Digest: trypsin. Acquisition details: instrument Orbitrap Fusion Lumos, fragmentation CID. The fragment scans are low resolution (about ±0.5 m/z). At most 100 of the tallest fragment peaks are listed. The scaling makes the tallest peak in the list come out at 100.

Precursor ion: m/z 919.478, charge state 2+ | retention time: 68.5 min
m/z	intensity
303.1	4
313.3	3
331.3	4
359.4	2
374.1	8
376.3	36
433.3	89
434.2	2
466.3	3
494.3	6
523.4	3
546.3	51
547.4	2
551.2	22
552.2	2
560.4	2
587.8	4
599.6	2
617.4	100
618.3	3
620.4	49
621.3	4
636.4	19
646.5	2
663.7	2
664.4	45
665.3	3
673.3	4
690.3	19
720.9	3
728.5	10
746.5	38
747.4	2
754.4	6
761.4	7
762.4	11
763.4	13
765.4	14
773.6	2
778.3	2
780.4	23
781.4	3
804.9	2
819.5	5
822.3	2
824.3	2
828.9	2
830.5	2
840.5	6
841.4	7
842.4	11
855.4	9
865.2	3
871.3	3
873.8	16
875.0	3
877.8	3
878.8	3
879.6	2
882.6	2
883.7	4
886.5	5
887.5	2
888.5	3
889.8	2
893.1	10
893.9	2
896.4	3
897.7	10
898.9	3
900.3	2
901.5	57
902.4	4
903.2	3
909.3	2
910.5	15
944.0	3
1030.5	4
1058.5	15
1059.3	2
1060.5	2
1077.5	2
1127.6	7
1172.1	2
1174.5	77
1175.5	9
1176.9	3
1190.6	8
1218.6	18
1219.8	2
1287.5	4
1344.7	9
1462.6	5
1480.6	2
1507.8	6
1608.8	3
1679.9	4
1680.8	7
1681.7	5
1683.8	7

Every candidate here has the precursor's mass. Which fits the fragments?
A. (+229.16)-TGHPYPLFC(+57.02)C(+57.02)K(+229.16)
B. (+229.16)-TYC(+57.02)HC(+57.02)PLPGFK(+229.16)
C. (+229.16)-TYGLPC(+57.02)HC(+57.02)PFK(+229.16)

C: (+229.16)-TYGLPC(+57.02)HC(+57.02)PFK(+229.16).

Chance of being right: 0.99
Labelled peaks: {"y7": 1174.5, "y3": 620.4, "b4": 664.4, "y1": 376.3, "y4": 780.4, "b3": 551.2, "a4": 636.4, "b8": 1218.6, "b7": 1058.5, "precursor-H2O(2+)": 910.5, "y4-NH3": 763.4, "y4-H2O": 762.4, "y7 M+1": 1175.5, "y9": 1344.7, "a8": 1190.6, "b5": 761.4, "b2": 494.3, "y10(2+)": 754.4, "y10": 1507.8, "b10": 1462.6, "y3 M+1": 621.3, "y7(2+)": 587.8, "a7": 1030.5, "a1": 303.1, "b1": 331.3, "a2": 466.3, "b4 M+1": 665.3, "y4 M+1": 781.4, "y6-NH3": 1060.5, "b3 M+1": 552.2, "y6": 1077.5}